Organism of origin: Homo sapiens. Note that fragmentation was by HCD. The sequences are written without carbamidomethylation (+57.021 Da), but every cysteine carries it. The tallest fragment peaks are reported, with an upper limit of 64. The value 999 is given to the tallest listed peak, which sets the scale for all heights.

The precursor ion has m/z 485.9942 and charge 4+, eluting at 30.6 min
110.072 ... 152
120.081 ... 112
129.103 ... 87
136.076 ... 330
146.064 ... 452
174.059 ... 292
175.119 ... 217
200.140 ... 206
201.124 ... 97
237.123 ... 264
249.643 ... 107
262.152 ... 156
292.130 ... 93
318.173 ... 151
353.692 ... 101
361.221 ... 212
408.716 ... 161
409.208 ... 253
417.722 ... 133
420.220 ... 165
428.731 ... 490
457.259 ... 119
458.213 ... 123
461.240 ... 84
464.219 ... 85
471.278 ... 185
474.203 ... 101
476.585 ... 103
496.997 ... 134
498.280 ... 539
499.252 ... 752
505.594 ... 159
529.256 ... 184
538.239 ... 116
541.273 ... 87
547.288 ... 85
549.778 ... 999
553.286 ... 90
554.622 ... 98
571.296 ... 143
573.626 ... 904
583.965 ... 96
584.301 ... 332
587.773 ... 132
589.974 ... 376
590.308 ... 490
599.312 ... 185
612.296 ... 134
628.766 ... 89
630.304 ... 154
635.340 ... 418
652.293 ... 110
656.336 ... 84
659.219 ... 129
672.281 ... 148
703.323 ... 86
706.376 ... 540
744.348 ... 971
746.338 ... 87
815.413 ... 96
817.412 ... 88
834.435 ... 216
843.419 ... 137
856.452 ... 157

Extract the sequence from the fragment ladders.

The precursor at m/z 485.9942, charge 4+, has a neutral mass of 1939.948 Da.

y ladder, starting at 19.018 for water plus a proton, read from the C-terminus:
y1 175.119: +156.101 = R
y2 262.152: +87.033 = S
y3 361.221: +99.069 = V
y4 498.280: +137.059 = H
y5 635.340: +137.060 = H
y6 706.376: +71.036 = A
y7 834.435: +128.059 = Q
Delta (MH+ - last y): 1106.52 = a stretch of undetermined residues

b series, reading in from the N-terminus, initial value a proton (1.007):
b1 174.059: +173.052 = M with the terminal +42.01
b? 529.256: +355.197 = a stretch of undetermined residues
b? 630.304: +101.048 = T
b? 744.348: +114.044 = N
b? 843.419: +99.071 = V

Across the two ladders, b 843.419 to the complement of y 834.435: 264.11 = a gap that could be T + Y

Partial sequence: [Acetyl]-M<355.197>TNV<264.11>QAHHVSR.

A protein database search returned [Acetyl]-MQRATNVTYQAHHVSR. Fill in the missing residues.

355.197: QRA, 355.197 by calculation
264.11: TY, 264.111 by calculation
The peptide's calculated mass is 1939.944 Da.

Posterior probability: 0.99
Explained peaks:
175.119  y1
262.152  y2
361.221  y3
498.280  y4
249.643  y4^2
635.340  y5
318.173  y5^2
706.376  y6
353.692  y6^2
834.435  y7
417.722  y7^2
499.252  y8^2
549.778  y9^2
599.312  y10^2
656.336  y11^2
547.288  y14^3
589.974  y15^3
174.059  b1
529.256  b4
630.304  b5
744.348  b6
843.419  b7
817.412  y7-17
408.716  y7-18^2
409.208  y7-17^2
590.308  y10-18^2
612.296  b5-18
464.219  b8-17^2
146.064  a1
201.124  internal-VT
292.130  internal-YQ
110.072  imm. H
136.076  imm. Y